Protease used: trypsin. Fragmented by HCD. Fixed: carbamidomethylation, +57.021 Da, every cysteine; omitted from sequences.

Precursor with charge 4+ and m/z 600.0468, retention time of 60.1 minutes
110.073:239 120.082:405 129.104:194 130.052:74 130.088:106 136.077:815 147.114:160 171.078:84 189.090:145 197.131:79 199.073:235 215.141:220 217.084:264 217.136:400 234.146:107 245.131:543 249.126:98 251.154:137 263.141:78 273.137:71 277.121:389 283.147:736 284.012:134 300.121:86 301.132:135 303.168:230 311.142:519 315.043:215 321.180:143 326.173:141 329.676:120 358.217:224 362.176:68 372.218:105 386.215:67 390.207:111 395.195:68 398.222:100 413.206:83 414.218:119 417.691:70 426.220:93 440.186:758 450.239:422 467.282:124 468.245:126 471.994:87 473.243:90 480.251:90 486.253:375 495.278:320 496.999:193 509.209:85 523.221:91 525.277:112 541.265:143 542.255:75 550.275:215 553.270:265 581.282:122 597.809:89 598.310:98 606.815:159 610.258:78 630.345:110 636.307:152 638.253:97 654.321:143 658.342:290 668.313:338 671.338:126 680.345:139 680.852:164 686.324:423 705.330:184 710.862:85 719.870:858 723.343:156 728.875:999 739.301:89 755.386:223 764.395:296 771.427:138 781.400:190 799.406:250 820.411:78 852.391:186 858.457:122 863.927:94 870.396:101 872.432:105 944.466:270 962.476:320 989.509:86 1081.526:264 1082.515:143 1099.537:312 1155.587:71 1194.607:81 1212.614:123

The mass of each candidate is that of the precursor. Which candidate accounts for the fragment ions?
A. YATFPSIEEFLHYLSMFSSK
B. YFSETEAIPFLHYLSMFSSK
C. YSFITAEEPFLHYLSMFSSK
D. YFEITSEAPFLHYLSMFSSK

D.

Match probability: 0.99
Ion assignments:
728.875,y12 2+
719.870,y12-H2O 2+
136.077,imm. Y
440.186,b3
283.147,a2
245.131,int. PF
311.142,b2
686.324,y6
450.239,y4-H2O
120.082,imm. F
217.136,int. PF-CO
277.121,int. FE
486.253,y12 3+
668.313,y6-H2O
495.278,int. PFLH
962.476,y8
1099.537,y9
764.395,y13 2+
658.342,int. PFLHY
944.466,y8-H2O
553.270,b4
1081.526,y9-H2O
217.084,int. SE
799.406,y7
110.073,imm. H
199.073,int. SE-H2O
303.168,y3-H2O
358.217,int. PFL
755.386,y13-H2O 2+
215.141,int. IT
550.275,y9 2+
129.104,y1-H2O
781.400,y7-H2O
852.391,b7-H2O
680.852,y11 2+ 13C
147.114,y1
606.815,y10 2+
723.343,b6-H2O
636.307,b5-H2O
189.090,int. TS
541.265,y9-H2O 2+
321.180,y3
1082.515,b18 2+
654.321,b5
680.345,y11 2+
771.427,int. PFLHYL
251.154,int. LH
301.132,int. HY
468.245,y4
671.338,y11-H2O 2+
1212.614,y10
581.282,y5-H2O
414.218,int. LHY
525.277,a4
390.207,int. FEI
234.146,y2
130.088,y1-NH3
872.432,y15 2+
870.396,b7
398.222,int. FLH
249.126,int. FE-CO
598.310,y10-H2O 2+ 13C
863.927,y15-NH3 2+
597.809,y10-H2O 2+
171.078,int. TS-H2O
1194.607,y10-H2O
197.131,int. IT-H2O
820.411,y14-NH3 2+
273.137,int. HY-CO